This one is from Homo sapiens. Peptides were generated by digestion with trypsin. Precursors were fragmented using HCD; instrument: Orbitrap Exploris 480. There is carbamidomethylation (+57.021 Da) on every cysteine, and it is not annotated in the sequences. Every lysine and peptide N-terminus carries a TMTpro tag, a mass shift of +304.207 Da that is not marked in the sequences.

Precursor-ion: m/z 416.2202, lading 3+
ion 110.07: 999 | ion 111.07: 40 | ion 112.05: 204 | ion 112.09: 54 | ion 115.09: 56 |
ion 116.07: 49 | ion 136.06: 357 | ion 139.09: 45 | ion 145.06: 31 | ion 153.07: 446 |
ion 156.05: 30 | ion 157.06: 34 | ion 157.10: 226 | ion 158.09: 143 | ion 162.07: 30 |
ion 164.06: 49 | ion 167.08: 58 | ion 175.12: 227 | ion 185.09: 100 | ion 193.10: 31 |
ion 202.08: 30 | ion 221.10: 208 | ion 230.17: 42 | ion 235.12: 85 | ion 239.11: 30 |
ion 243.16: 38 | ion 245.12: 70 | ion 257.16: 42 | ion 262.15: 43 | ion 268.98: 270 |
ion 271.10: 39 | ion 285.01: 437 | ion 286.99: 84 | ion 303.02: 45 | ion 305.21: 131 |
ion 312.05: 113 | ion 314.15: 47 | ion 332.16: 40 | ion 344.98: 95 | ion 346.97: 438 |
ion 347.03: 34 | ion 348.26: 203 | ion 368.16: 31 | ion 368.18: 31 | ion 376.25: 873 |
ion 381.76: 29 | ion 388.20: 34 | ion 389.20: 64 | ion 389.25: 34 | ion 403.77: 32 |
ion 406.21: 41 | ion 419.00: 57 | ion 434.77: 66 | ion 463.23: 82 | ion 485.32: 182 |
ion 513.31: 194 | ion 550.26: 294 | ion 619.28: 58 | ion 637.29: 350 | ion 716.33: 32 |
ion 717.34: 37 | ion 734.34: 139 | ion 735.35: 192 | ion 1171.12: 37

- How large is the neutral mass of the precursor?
  Mass (neutral) 1245.639 Da, computed as (m/z − 1.00728) × 3.

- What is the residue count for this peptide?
  Residue count: 10.

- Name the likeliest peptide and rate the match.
    AHPSSGGSSR (99%)

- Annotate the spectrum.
  110.07,imm(H)
376.25,b(1)
637.29,y(7)
550.26,y(6)
175.12,y(1)
157.10,int(PS-CO)
348.26,a(1)
513.31,b(2)
485.32,a(2)
158.09,y(1)-NH3
734.34,y(8)
305.21,tag ion
185.09,int(PS)
235.12,int(HP)
463.23,y(5)
245.12,y(2)-NH3
619.28,y(7)-H2O
167.08,int(PS-H2O)
112.09,imm(R-NH3)
262.15,y(2)
257.16,b(2) 2+
406.21,y(4)
332.16,y(3)-NH3
388.20,y(4)-H2O
716.33,y(8)-H2O
145.06,int(SG)
202.08,int(SGG)

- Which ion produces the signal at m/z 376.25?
  The ion at m/z 376.25 is b(1), corresponding to the first residue (A), charge 1+.